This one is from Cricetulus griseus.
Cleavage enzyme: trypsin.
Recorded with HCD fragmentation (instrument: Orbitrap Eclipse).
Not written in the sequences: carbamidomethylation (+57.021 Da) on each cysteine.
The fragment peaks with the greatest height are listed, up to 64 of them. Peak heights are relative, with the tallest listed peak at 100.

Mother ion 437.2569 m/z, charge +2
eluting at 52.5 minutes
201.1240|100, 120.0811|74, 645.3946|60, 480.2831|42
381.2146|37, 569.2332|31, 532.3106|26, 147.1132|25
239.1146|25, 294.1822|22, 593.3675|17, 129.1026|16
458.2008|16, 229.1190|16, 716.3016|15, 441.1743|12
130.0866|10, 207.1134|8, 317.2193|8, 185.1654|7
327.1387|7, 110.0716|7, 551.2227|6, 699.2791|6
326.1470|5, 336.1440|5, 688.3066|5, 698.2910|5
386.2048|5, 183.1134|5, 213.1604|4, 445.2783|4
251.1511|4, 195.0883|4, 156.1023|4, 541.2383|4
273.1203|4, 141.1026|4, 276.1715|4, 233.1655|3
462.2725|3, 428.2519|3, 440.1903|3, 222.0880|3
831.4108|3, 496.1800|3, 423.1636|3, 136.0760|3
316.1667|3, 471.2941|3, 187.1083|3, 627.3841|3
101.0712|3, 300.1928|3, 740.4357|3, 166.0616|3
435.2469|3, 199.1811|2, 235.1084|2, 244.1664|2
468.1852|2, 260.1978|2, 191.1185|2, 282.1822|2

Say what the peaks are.
101.07	imm Q
129.10	y1-H2O
130.09	y1-NH3
147.11	y1
201.12	a2
229.12	b2
260.20	y2
273.12	internal-SQG
300.19	y3-NH3
317.22	y3
386.20	internal-LSQG
428.25	p-H2O(2+)
445.28	y4
532.31	y5
627.38	y6-H2O
645.39	y6

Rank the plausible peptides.
* DILSQGLK	99%
Another precursor seems to contribute: THSDQFLVSFK (3+, m/z 436.89): b2 239.11, y2 294.18, b3 326.15, y3 381.21, b4 441.17, y4 480.28, b5 569.23, y5 593.37, b6 716.30, y6 740.44